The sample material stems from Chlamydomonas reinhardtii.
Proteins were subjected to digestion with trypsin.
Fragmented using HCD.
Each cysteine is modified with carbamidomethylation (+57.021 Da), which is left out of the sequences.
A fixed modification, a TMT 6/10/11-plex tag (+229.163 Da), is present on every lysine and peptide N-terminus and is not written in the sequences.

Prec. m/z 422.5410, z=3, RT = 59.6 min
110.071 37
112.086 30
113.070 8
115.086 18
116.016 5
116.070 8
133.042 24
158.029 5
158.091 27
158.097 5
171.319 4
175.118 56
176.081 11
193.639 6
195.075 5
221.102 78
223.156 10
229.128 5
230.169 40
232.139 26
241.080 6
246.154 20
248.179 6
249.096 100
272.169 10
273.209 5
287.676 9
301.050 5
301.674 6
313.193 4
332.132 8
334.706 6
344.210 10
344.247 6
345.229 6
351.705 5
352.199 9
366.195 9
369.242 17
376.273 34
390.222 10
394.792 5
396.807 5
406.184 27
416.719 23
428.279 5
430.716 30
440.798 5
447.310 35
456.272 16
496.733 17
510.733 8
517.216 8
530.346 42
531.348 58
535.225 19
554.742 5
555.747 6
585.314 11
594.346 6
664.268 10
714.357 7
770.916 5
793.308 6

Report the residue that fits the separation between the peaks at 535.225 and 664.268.
The residue matching the gap of 129.043 is glutamate (E), residue mass 129.043.

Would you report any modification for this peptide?
No, nothing to report.

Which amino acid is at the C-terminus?
Arginine, i.e. R.

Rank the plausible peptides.
RSEEECAR
Reliability: very high, 99%
Next best: -

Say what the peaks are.
* 175.118 = y1
* 246.154 = y2
* 406.184 = y3
* 535.225 = y4
* 664.268 = y5
* 793.308 = y6
* 193.639 = b1^2+
* 301.674 = b3^2+
* 366.195 = b4^2+
* 430.716 = b5^2+
* 510.733 = b6^2+
* 158.091 = y1-NH3
* 229.128 = y2-NH3
* 517.216 = y4-H2O
* 456.272 = b2-NH3
* 585.314 = b3-NH3
* 714.357 = b4-NH3
* 112.086 = Imm-R-NH3
* 133.042 = Imm-C(cam)
* 230.169 = whole tag

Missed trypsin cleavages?
The enzyme failed to cut after R1, giving a count of 1.